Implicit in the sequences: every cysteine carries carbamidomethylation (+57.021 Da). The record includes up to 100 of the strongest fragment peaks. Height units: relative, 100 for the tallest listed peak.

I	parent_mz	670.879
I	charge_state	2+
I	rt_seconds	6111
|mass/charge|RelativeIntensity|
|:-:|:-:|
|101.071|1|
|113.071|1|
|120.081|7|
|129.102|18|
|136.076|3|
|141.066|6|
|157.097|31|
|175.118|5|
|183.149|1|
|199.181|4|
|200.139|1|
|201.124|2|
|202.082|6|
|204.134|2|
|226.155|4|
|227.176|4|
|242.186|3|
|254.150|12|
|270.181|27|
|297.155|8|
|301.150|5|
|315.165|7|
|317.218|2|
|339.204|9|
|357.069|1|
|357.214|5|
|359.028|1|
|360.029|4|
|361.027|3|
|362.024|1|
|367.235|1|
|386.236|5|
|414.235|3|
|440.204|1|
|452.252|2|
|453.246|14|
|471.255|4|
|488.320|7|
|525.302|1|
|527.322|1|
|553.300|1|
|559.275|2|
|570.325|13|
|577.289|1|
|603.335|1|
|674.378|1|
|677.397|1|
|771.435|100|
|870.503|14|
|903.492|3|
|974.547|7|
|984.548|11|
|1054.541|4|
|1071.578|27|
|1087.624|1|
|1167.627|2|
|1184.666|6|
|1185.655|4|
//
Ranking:
1. [+43.0058]-IISNVPADSLIR (99%)
Share of listed intensity explained: 79%; Cleavages seen: 8 of 11; Source protein: Tyrosine-protein kinase BAZ1B (BAZ1B, Q9UIG0); Position in protein: 232-243; Organism: Homo sapiens
Interpreted peaks: 129.102 is a1, 157.097 is b1, 175.118 is y1, 199.181 is internal-LI-CO, 201.124 is internal-IS, 202.082 is internal-SN, 227.176 is internal-LI, 242.186 is a2, 270.181 is b2, 297.155 is internal-ISN-H2O, 301.150 is internal-SNV, 315.165 is internal-ISN, 339.204 is b3-H2O, 357.214 is b3, 414.235 is internal-ISNV, 453.246 is b4-H2O, 471.255 is b4, 488.320 is y4, 553.300 is b5-NH3, 570.325 is b5, 674.378 is y6, 771.435 is y7, 870.503 is y8, 984.548 is y9, 1071.578 is y10, 1167.627 is y11-NH3, 1184.666 is y11

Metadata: Biological source: Homo sapiens. Sample details: strain: U2OS; treatment: hydroxyurea; time: 2 h; extract: His10-SUMO-2 conjugate purification (denaturing). Digested with trypsin. The experiment used HCD for fragmentation.